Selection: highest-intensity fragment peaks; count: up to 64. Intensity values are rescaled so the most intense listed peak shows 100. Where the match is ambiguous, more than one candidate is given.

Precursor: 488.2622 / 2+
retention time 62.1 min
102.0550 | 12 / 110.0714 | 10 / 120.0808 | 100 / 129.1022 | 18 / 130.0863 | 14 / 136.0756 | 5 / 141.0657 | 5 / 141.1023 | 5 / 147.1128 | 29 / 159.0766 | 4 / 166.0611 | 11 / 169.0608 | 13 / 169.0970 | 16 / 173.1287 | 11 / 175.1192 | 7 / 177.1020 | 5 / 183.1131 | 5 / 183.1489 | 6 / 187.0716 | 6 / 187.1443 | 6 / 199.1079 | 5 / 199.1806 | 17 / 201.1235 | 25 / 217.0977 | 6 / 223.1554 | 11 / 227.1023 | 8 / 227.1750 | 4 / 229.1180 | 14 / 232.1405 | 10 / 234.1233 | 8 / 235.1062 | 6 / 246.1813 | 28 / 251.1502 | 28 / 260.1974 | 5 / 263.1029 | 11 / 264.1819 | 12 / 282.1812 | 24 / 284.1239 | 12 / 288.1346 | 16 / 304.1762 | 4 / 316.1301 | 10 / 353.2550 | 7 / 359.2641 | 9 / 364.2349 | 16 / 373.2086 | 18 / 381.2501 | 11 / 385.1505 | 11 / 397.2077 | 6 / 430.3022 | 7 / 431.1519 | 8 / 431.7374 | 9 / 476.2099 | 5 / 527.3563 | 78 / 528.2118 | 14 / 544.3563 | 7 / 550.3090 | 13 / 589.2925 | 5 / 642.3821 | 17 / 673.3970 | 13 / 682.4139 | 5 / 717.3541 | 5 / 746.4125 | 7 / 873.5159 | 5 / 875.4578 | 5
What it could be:
1. EGFDPAIVK 0.99
Elemental formula: C45H70N10O14 | Monoisotopic mass: 974.5073 Da | Mass error: +2.6 ppm | Source protein: Long-chain fatty acid transport protein 4 (SLC27A4, Q6P1M0) | Position in protein: 604-612 | Organism: Homo sapiens | Neutral mass: 974.510 Da
Fragment ions: {"102.0550": "a1", "120.0808": "Imm-F", "129.1022": "y1-H2O", "130.0863": "y1-NH3", "141.1023": "internal PA-CO", "147.1128": "y1", "159.0766": "a2", "169.0608": "b2-H2O", "169.0970": "internal PA", "187.0716": "b2", "235.1062": "internal FD-CO", "246.1813": "y2", "263.1029": "internal FD", "264.1819": "y5++", "282.1812": "internal PAI", "284.1239": "internal DPA", "316.1301": "b3-H2O", "359.2641": "y3", "381.2501": "internal PAIV", "397.2077": "internal DPAI", "430.3022": "y4", "431.1519": "b4-H2O", "527.3563": "y5", "528.2118": "b5-H2O", "642.3821": "y6"}
Likely interfering peptide: IHLPETVEQLRK (3+), giving b2 251.1502, b3 364.2349, y4 544.3563, y5 673.3970, y7 873.5159

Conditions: The study's record names Homo sapiens and Mus musculus. Sample conditions: material: pancreatic islets. Cleaved with trypsin. For these measurements the instrument was Q Exactive and fragmentation was done by HCD.